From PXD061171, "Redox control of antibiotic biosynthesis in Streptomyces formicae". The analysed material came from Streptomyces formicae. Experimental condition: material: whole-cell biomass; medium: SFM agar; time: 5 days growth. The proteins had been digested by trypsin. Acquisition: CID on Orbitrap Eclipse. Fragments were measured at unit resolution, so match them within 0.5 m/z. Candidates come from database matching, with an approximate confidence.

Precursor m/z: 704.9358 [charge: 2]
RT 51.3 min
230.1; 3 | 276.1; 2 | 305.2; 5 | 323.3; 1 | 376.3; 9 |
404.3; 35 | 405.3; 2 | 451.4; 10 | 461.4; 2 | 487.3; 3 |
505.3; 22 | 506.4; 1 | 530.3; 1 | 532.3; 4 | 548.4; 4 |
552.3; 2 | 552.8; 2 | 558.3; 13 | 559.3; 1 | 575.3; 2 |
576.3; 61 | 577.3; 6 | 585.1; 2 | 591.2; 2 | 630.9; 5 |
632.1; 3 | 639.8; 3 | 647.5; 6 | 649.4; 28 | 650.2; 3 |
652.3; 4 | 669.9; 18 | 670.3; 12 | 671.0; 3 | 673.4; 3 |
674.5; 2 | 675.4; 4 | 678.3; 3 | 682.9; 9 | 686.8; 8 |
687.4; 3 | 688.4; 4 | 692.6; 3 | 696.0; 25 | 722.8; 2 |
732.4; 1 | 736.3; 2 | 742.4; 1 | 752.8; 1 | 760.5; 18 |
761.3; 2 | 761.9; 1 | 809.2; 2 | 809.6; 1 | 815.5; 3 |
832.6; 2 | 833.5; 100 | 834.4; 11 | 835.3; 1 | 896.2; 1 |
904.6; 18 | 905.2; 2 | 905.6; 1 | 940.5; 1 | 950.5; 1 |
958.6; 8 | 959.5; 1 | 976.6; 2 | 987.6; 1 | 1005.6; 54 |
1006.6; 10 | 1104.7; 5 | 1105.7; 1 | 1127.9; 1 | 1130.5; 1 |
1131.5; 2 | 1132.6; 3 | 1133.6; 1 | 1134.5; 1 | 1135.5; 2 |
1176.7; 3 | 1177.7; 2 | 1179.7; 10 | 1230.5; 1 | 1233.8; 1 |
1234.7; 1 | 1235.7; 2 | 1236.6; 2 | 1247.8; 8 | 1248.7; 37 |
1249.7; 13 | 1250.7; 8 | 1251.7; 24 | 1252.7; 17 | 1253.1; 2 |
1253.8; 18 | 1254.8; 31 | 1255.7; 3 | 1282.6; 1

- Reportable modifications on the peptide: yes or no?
  Affirmative: a TMTpro tag on the N-terminus and a TMTpro tag on K8.

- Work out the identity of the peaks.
  m/z 451.4: y1
m/z 552.3: y2
m/z 649.4: y3
m/z 833.5: y5
m/z 904.6: y6
m/z 1005.6: y7
m/z 404.3: b1
m/z 505.3: b2
m/z 576.3: b3
m/z 673.4: b4
m/z 760.5: b5
m/z 958.6: b7
m/z 815.5: y5-H2O
m/z 487.3: b2-H2O
m/z 558.3: b3-H2O
m/z 376.3: a1
m/z 548.4: a3
m/z 696.0: precursor-H2O²⁺
m/z 405.3: b1 13C
m/z 506.4: b2 13C
m/z 559.3: b3-H2O 13C
m/z 577.3: b3 13C
m/z 761.3: b5 13C
m/z 834.4: y5 13C
m/z 959.5: b7 13C
m/z 1006.6: y7 13C

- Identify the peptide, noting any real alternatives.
  * [TMTpro]-VTAPSPTK[TMTpro] (99%)

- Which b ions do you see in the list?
  b1, b2, b3, b4, b5 and b7.